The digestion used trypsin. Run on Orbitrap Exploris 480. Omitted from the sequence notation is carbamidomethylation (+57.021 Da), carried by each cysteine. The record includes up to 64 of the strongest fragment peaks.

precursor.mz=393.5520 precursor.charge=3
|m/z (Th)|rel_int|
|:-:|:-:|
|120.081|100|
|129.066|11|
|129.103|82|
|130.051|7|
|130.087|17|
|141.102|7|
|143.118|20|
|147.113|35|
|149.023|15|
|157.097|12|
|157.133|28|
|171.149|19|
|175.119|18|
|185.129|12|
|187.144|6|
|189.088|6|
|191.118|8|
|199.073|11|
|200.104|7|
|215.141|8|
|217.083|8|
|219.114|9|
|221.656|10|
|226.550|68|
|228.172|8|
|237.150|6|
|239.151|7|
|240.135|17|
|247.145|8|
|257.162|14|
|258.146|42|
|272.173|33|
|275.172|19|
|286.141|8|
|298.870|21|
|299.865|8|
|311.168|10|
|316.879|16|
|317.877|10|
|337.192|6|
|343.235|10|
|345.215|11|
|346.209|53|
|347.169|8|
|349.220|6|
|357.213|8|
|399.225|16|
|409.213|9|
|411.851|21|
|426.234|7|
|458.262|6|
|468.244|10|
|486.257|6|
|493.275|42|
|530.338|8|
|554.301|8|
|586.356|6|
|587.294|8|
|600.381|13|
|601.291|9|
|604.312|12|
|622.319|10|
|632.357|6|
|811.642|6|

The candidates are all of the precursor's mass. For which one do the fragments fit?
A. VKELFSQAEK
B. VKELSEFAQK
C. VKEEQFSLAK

The answer is B. b and y ions matched in the spectrum: 3 for A, 8 for B and 4 for C.

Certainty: 99%
Fragment matches:
imm F 120.081
y(1)-H2O+ 129.103
y(3)+ 346.209
y(4)+ 493.275
y(2)-NH3+ 258.146
y(1)+ 147.113
y(2)+ 275.172
y(1)-NH3+ 130.087
y(2)-H2O+ 257.162
y(5)-H2O+ 604.312
y(5)+ 622.319
int(FAQ) 347.169
y(4)++ 247.145
b(2)+ 228.172
b(3)+ 357.213
int(KELS) 458.262